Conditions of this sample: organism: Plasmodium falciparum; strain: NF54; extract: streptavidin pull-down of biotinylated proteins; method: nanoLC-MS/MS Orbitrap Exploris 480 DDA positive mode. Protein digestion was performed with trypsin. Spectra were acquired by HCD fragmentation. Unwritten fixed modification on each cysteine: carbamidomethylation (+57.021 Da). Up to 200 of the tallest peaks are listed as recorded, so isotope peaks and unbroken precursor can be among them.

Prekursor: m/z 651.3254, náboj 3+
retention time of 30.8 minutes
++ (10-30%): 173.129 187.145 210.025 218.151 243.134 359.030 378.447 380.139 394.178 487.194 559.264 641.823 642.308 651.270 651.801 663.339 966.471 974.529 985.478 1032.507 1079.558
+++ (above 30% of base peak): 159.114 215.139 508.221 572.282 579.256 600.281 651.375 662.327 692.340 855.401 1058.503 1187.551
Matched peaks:
579.256,y5
600.281,b5
692.340,y6
855.401,y7
508.221,y4
572.282,a5
487.194,b4
966.471,b9-H2O
1079.558,b10-H2O
394.178,y3
Assignment: GYEHIPISSLYIANCSK (prob. 90%)
PTMs: only the fixed ones; Theoretical neutral mass: 1950.9509 Da; Mass error: +1.8 ppm; Explained intensity: 45%; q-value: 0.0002; Precursor neutral mass: 1950.954 Da